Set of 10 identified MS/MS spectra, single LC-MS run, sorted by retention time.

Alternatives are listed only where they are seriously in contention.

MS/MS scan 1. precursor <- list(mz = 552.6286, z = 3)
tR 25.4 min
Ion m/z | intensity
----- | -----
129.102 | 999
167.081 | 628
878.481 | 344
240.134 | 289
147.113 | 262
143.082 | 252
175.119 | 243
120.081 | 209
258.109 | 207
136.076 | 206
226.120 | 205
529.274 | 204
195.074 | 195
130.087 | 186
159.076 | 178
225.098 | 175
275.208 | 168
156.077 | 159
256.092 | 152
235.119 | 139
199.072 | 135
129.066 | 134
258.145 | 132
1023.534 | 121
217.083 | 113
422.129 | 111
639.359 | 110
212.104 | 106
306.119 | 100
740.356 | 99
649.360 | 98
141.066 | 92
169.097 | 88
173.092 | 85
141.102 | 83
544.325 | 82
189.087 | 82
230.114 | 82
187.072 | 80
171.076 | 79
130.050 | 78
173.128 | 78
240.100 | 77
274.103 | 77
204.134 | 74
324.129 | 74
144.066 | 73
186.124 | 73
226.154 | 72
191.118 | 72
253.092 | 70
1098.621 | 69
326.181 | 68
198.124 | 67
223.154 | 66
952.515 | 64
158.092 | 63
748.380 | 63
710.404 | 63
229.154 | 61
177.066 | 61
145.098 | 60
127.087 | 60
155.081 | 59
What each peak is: y1-H2O at 129.102 | y1 at 147.113 | b2 at 143.082 | b3 at 258.109 | y1-NH3 at 130.087 | y2 at 275.208 | y13++ at 649.360 | a3 at 230.114 | b3-H2O at 240.100 | y10 at 1098.621
Proposed peptide: AADTGAADAVRGPVEKK
Match probability: 0.90
Modifications: none | Theoretical neutral mass: 1654.8638 Da | Residues whose order the peaks leave open: G5-A7, D8-E15

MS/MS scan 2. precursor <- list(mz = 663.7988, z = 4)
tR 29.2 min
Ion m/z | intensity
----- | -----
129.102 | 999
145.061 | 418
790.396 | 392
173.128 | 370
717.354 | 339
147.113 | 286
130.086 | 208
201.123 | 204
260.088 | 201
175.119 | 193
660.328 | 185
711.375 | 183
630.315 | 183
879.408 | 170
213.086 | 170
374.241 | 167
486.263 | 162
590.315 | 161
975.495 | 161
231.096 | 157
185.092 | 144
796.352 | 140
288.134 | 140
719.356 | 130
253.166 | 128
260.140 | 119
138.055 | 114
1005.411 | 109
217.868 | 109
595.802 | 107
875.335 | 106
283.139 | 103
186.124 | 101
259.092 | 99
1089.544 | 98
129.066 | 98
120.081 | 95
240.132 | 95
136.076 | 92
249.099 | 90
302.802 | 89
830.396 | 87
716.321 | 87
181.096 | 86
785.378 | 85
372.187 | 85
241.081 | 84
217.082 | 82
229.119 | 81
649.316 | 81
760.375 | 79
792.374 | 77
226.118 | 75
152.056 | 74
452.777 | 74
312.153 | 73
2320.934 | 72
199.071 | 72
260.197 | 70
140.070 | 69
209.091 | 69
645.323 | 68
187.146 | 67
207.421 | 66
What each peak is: y1-H2O at 129.102 | b2 at 145.061 | y7 at 790.396 | y1 at 147.113 | y1-NH3 at 130.086 | b3 at 260.088 | y12++ at 660.328 | y3 at 374.241 | y4-NH3 at 486.263 | y5 at 590.315 | y9 at 975.495 | y6 at 719.356 | y11++ at 595.802 | b8 at 875.335 | y10 at 1089.544 | ENK internal at 372.187 | y14++ at 760.375 | y2 at 260.197
Proposed peptide: SGDDENKEEETVETNGKAESENLK
Match probability: 0.99
Modifications: none | Theoretical neutral mass: 2651.1682 Da | Residues whose order the peaks leave open: S1-G2, D4-E8, T11-V12, G16-K17, S20-E21

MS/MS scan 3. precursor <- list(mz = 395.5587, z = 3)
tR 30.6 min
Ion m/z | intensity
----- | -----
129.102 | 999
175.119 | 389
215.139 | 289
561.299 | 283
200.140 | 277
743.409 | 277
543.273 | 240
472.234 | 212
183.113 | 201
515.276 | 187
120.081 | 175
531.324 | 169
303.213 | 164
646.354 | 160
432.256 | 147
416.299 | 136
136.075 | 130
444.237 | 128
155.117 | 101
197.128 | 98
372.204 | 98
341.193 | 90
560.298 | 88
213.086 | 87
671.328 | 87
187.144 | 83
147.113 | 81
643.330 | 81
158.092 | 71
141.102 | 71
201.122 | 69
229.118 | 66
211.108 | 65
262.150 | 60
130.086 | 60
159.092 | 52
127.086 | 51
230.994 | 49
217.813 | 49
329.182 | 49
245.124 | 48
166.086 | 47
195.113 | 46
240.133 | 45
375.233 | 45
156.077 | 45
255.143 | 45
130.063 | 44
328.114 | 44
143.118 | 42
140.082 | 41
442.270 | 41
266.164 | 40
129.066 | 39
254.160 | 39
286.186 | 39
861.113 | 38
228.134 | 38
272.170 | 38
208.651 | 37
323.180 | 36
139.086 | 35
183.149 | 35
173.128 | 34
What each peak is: y1 at 175.119 | b2 at 200.140 | y6 at 743.409 | b2-NH3 at 183.113 | y4 at 531.324 | y2 at 303.213 | y5 at 646.354 | y3 at 416.299 | y6++ at 372.204 | y1-NH3 at 158.092 | b3 at 329.182 | PDD internal at 328.114 | b4 at 442.270 | y4++ at 266.164 | y2-NH3 at 286.186 | y3++ at 208.651
Proposed peptide: AKELPDDLKR
Match probability: 0.99
Modifications: none | Theoretical neutral mass: 1183.6561 Da | Residues whose order the peaks leave open: A1-K2

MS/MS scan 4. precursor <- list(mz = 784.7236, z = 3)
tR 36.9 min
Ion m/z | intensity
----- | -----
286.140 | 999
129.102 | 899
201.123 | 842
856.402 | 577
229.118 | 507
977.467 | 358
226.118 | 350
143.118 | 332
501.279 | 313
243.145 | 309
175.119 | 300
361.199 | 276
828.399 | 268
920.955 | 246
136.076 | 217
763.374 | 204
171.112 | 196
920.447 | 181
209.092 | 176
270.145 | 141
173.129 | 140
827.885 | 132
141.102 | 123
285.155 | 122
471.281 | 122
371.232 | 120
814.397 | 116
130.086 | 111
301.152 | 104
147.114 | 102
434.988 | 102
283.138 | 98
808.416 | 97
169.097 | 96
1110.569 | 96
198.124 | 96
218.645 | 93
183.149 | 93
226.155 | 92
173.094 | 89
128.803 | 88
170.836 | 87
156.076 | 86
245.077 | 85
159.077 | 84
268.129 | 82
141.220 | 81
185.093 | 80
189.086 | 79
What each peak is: b3 at 286.140 | a2 at 201.123 | y15++ at 856.402 | b2 at 229.118 | y17++ at 977.467 | PQ internal at 226.118 | LG-CO internal at 143.118 | y4 at 501.279 | NK internal at 243.145 | y1 at 175.119 | y16++ iso1 at 920.955 | Imm-Y at 136.076 | y13++ at 763.374 | LG internal at 171.112 | y16++ at 920.447 | y14++ at 827.885 | GIN internal at 285.155 | y20-NH3++ at 1110.569 | PQ-CO internal at 198.124 | b3-H2O at 268.129 | ST internal at 189.086
Proposed peptide: DLGINKGEYSTSQQSSRPQTR
Match probability: 0.90
Modifications: none | Theoretical neutral mass: 2351.1466 Da | Residues whose order the peaks leave open: D1-L2, Y9-R17, P18-T20

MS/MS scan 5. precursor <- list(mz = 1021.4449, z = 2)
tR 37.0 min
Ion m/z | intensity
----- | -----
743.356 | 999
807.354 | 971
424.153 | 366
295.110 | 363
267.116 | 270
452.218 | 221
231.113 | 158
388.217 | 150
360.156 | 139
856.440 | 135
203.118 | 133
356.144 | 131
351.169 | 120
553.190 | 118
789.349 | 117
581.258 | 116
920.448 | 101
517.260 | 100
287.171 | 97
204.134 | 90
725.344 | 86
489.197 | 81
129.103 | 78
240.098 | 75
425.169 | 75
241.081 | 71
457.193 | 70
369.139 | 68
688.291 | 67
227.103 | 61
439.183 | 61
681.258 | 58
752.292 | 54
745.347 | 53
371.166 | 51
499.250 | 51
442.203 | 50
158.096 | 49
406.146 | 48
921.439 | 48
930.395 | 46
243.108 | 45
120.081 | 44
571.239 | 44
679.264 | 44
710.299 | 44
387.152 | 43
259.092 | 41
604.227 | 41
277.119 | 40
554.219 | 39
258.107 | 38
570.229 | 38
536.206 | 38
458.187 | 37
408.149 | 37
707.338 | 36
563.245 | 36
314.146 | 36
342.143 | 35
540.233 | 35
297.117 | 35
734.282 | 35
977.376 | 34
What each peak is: y7-CH4SO at 743.356 | y7 at 807.354 | b3 at 424.153 | b2 at 295.110 | a2 at 267.116 | y4 at 452.218 | b2-CH4SO at 231.113 | y4-CH4SO at 388.217 | b3-CH4SO at 360.156 | y8-CH4SO at 856.440 | PEE internal at 356.144 | y3 at 351.169 | b4 at 553.190 | y7-H2O at 789.349 | y5 at 581.258 | y8 at 920.448 | y5-CH4SO at 517.260 | y3-CH4SO at 287.171 | y2 at 204.134 | b4-CH4SO at 489.197 | y1-H2O at 129.103 | EQ-H2O internal at 240.098 | EE-H2O internal at 241.081 | PEET internal at 457.193 | EEQ-H2O internal at 369.139 | b6-CH4SO at 688.291 | PE internal at 227.103 | b5 at 681.258 | b6 at 752.292 | y13++ at 745.347 | NQQ internal at 371.166 | QANQ internal at 442.203 | b3-H2O at 406.146 | b8-CH4SO at 930.395 | NQ internal at 243.108 | Imm-F at 120.081 | y6 at 710.299 | EEQ internal at 387.152 | EE internal at 259.092 | PEETM(ox) internal at 604.227 | FE internal at 277.119 | EQ internal at 258.107 | EEQA internal at 458.187 | y5-H2O at 563.245 | QAN internal at 314.146 | b6-H2O at 734.282 | b8-NH3 at 977.376
Proposed peptide: M(ox)FEEQANQQIPEETM(ox)GK
Match probability: 0.99
Modifications: oxidation on M1 and oxidation on M15 | Theoretical neutral mass: 2040.8769 Da | Protein match: Uncharacterized protein (ALT_2405, A0AAN4PE96) | Residues: 136-152 | Residues whose order the peaks leave open: M1-F2, N7-Q9, G16-K17

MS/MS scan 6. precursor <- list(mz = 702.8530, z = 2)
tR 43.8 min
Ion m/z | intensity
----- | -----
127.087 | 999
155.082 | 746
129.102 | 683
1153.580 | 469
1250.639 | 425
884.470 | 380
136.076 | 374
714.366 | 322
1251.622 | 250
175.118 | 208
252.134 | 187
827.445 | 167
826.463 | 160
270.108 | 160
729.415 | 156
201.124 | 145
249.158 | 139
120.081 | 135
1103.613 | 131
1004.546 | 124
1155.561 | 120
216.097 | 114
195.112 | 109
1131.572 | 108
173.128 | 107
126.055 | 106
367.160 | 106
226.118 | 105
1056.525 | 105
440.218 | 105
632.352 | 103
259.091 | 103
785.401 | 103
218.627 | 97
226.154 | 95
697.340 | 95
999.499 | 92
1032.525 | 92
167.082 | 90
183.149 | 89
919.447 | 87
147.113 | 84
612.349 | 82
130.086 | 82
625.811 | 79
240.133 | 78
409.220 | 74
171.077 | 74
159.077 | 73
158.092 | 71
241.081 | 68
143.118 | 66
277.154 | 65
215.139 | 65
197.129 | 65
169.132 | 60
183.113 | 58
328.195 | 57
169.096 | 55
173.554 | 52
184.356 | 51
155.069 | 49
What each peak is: a2 at 127.087 | b2 at 155.082 | y10 at 1153.580 | y11 at 1250.639 | y7 at 884.470 | y5 at 714.366 | y1 at 175.118 | b3 at 252.134 | PGD internal at 270.108 | PP internal at 195.112 | PPGD internal at 367.160 | y9 at 1056.525 | y6 at 785.401 | y5-NH3 at 697.340 | y8 at 999.499 | y11++ at 625.811 | y1-NH3 at 158.092 | AP internal at 169.096
Proposed peptide: GPPPGDVAPWQQR
Match probability: 0.99
Modifications: none | Theoretical neutral mass: 1403.6946 Da | Residues whose order the peaks leave open: G1-P2, P9-Q12

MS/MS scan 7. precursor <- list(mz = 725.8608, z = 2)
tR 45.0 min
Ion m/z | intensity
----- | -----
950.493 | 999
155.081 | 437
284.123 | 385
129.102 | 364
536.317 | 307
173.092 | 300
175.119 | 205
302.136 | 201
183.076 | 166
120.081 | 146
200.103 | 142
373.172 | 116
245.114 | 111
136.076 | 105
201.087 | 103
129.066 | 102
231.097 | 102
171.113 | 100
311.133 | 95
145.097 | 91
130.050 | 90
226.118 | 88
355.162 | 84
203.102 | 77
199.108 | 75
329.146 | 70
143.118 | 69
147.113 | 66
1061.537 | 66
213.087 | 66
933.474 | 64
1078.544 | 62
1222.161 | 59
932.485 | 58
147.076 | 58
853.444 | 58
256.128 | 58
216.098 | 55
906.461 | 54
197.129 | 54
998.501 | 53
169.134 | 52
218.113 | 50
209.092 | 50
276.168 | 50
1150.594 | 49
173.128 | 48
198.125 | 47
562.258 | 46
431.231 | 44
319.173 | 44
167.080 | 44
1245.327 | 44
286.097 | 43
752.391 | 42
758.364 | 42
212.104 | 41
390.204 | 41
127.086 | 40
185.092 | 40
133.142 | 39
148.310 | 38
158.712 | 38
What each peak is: y8 at 950.493 | b2-H2O at 155.081 | b3-H2O at 284.123 | y4 at 536.317 | b2 at 173.092 | y1 at 175.119 | b3 at 302.136 | EA-H2O internal at 183.076 | Imm-F at 120.081 | AQ internal at 200.103 | b4 at 373.172 | EA internal at 201.087 | TE internal at 231.097 | PT-CO internal at 171.113 | EAQ-H2O internal at 311.133 | a2 at 145.097 | QP internal at 226.118 | b4-H2O at 355.162 | TT internal at 203.102 | PT internal at 199.108 | EAQ internal at 329.146 | y9-NH3 at 1061.537 | TE-H2O internal at 213.087 | y8-NH3 at 933.474 | y9 at 1078.544 | y8-H2O at 932.485 | y7 at 853.444 | y2 at 276.168 | QP-CO internal at 198.125 | y6 at 752.391 | TT-H2O internal at 185.092
Proposed peptide: ATEAQPTTDFLTR
Match probability: 0.99
Modifications: none | Theoretical neutral mass: 1449.7100 Da | Residues whose order the peaks leave open: A1-T2, T8-D9, F10-L11

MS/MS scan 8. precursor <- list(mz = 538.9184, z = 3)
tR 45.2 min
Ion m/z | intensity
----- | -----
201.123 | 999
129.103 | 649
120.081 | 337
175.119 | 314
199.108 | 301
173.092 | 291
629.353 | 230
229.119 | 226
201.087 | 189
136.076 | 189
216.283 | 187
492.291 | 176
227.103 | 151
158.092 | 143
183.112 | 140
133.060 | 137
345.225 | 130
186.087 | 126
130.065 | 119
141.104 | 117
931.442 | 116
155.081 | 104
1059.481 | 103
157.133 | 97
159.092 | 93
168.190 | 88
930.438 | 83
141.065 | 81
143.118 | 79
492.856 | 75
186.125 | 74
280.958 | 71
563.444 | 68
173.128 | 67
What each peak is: a2 at 201.123 | Imm-F at 120.081 | y1 at 175.119 | TP internal at 199.108 | y5 at 629.353 | b2 at 229.119 | y4 at 492.291 | PE internal at 227.103 | y1-NH3 at 158.092 | y3 at 345.225 | y9 at 1059.481 | y8 at 930.438
Proposed peptide: DLTPEEGEDHFAVR
Match probability: 0.99
Modifications: none | Theoretical neutral mass: 1613.7322 Da | Protein match: Acylphosphatase (IFM60648_05711, A0ABQ1AEP8) | Residues: 78-91 | Residues whose order the peaks leave open: D1-L2, T3-E5, G7-D9, A12-V13

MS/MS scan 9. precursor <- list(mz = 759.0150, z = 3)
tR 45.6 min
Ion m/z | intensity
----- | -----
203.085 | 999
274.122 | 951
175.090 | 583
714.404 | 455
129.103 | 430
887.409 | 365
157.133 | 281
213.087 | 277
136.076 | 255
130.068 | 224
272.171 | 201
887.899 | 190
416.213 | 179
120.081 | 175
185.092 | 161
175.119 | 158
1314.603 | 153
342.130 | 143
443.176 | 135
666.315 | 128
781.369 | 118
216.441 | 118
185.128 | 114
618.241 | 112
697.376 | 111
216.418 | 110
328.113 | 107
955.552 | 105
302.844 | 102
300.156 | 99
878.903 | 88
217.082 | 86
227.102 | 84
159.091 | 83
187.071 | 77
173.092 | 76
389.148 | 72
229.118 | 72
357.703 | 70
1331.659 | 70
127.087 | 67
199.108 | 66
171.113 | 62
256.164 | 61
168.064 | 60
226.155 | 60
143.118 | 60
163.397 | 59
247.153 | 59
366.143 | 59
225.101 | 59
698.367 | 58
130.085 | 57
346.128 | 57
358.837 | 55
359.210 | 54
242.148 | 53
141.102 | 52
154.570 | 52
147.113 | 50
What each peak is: b2 at 203.085 | b3 at 274.122 | a2 at 175.090 | y6 at 714.404 | y15++ at 887.409 | AI-CO internal at 157.133 | DP internal at 213.087 | y2 at 272.171 | Imm-F at 120.081 | DP-CO internal at 185.092 | y1 at 175.119 | y11-NH3 at 1314.603 | PDE internal at 342.130 | PDET internal at 443.176 | y11++ at 666.315 | y13++ at 781.369 | AI internal at 185.128 | PEFED internal at 618.241 | y6-NH3 at 697.376 | DPD internal at 328.113 | AID internal at 300.156 | y15-NH3++ at 878.903 | PE internal at 227.102 | ID internal at 229.118 | y6++ at 357.703 | y11 at 1331.659 | TP internal at 199.108 | TP-CO internal at 171.113 | AAI internal at 256.164
Proposed peptide: MAAIDPDETPEFEDGQTRPR
Match probability: 0.90
Modifications: none | Theoretical neutral mass: 2274.0223 Da | Residues whose order the peaks leave open: M1-A2, I4-D5, P6-D7, E8-T9, P10-D14, G15-R18

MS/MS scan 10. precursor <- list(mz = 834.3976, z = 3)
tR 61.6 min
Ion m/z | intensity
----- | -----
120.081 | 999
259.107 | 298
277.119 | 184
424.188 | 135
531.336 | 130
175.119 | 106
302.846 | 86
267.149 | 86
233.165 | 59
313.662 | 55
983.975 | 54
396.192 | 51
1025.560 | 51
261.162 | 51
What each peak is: Imm-F at 120.081 | b2-H2O at 259.107 | b2 at 277.119 | b3 at 424.188 | y4 at 531.336 | y1 at 175.119 | FI-CO internal at 233.165 | a3 at 396.192 | y8 at 1025.560 | FI internal at 261.162
Proposed peptide: (ac)-SFFIDNPNVGNNDHLEDSRIR
Match probability: 0.90
Modifications: acetylation on the N-terminus | Theoretical neutral mass: 2500.1731 Da | Protein match: Phospho-2-dehydro-3-deoxyheptonate aldolase (IFM60648_04339, A0ABQ1AA96) | Residues: 2-22 | Residues whose order the peaks leave open: S1-F2, I4-D13, H14-D17, S18-I20

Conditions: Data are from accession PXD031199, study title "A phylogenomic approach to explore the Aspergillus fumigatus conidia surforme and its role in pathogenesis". Experimental condition: material: conidial surface peptides (trypsin shaving); medium: potato dextrose agar. The digestion used trypsin. The data come from Q Exactive HF.